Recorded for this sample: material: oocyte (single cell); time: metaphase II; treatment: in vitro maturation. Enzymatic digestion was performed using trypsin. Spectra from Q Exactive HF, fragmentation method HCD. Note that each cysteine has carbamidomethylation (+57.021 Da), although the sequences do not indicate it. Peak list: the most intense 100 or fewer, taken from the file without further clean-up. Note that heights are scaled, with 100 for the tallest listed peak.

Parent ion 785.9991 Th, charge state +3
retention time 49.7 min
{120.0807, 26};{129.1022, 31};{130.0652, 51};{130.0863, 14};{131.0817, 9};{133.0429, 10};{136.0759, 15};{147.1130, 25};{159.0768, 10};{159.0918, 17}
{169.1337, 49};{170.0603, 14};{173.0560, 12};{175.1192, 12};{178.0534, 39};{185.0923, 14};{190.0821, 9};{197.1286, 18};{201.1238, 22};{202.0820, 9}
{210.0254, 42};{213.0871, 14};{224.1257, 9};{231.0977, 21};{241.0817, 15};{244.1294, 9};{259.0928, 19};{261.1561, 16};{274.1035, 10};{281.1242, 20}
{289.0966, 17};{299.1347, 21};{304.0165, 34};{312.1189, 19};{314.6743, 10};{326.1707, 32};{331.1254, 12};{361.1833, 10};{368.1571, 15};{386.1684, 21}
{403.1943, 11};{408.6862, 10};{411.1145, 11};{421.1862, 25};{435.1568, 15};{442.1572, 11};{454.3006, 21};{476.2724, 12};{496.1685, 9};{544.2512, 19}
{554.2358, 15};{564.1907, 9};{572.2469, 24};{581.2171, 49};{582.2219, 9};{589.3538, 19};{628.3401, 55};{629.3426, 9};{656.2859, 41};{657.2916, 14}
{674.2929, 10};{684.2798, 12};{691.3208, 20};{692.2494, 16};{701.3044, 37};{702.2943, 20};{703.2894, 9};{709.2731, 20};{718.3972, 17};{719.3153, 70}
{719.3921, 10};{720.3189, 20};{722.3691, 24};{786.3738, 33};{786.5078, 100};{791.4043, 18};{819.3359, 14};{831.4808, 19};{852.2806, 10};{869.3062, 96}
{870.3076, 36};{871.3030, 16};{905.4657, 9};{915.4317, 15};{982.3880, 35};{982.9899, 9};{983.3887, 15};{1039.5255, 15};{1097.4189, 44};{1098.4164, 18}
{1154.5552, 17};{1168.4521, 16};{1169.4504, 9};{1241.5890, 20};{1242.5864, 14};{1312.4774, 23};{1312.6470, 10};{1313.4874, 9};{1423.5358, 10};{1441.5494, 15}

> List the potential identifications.
PSNSWFPVEGSADICQCCNK
Confidence in the match: high, 99%
Also possible: none found

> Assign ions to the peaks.
y(6) at 869.31, b(6) at 719.32, int(PV-28) at 169.13, y(4) at 581.22, y(8) at 1097.42, b(6)-18 at 701.30, y(6) iso1 at 870.31, y(7) at 982.39, int(PVE) at 326.17, y(1)-18 at 129.10, immonium F at 120.08, y(3) at 421.19, y(1) at 147.11, b(5) at 572.25, b(3) at 299.13, b(4) at 386.17, b(6) iso1 at 720.32, a(6) at 691.32, b(3)-18 at 281.12, b(6)-17 at 702.29, y(5) at 709.27, a(5) at 544.25, y(8) iso1 at 1098.42, int(PV) at 197.13, immonium W at 159.09, int(CQ) at 289.10, y(5)-17 at 692.25, y(9) at 1168.45, y(2) at 261.16, b(5)-18 at 554.24, y(6)^2 at 435.16, y(12) at 1441.55, b(8) at 915.43, y(7) iso1 at 983.39, b(4)-18 at 368.16, b(2) at 185.09, y(14)^2 at 819.34, y(1)-17 at 130.09, int(GSAD) at 331.13, int(EGS) at 274.10, y(12)-18 at 1423.54, immonium C(cam) at 133.04, y(6)-17 at 852.28, int(SA) at 159.08, int(SN) at 202.08, y(2)^2 at 131.08, y(9) iso1 at 1169.45, y(2)-17 at 244.13, y(4)-17 at 564.19, y(4) iso1 at 582.22